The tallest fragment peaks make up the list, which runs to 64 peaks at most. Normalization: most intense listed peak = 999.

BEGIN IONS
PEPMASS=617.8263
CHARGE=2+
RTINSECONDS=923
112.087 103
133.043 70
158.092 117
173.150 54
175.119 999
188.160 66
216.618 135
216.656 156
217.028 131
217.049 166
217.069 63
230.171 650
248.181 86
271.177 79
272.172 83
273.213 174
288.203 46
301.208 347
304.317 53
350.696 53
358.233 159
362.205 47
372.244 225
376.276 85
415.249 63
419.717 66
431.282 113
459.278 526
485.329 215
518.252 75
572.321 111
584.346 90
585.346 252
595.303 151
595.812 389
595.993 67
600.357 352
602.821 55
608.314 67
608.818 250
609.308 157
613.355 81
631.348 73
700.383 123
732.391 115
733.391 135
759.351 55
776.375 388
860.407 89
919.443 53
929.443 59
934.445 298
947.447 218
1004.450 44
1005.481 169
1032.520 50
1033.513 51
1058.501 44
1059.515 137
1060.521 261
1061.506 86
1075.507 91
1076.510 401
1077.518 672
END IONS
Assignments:
* 112.087 = imm. R-NH3
* 133.043 = imm. C(cam)
* 158.092 = y1-NH3
* 175.119 = y1
* 230.171 = tag ion
* 271.177 = y2-NH3
* 273.213 = a1
* 288.203 = y2
* 301.208 = b1
* 358.233 = b2
* 431.282 = a3
* 459.278 = b3
* 608.818 = prec-H2O^2+
* 609.308 = prec-NH3^2+
* 613.355 = b5
* 700.383 = b6
* 759.351 = y7-NH3
* 776.375 = y7
* 860.407 = b7
* 929.443 = b8-H2O
* 934.445 = y9
* 947.447 = b8
* 1060.521 = b9
Leading candidate: [TMT6plex]-AGTPGSC[Carbamidomethyl]SLR
Confidence in the match: very high
Modifications: a TMT 6/10/11-plex tag on the N-terminus and carbamidomethylation on C7; Molecular formula: C47[13C]4H88N15[15N]O17S; Mass error: +3.4 ppm; Share of listed intensity explained: 49%; Bond coverage: 8 of 9; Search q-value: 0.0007; Protein match: Sushi domain containing 2 (Susd2, A0A0G2K0Q8); Species: Rattus norvegicus; Cleavage: one end was not made by the enzyme; Order not fixed by the main ion series: P4-G5

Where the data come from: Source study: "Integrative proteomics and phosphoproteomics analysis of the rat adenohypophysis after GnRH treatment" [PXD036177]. The sample comes from Rattus norvegicus. Experimental condition: material: adenohypophysis; multiplexed conditions: negative control and GnRH (gonadorelin) treated. The proteins were cleaved with trypsin. For these measurements the instrument was Q Exactive HF and fragmentation was done by HCD.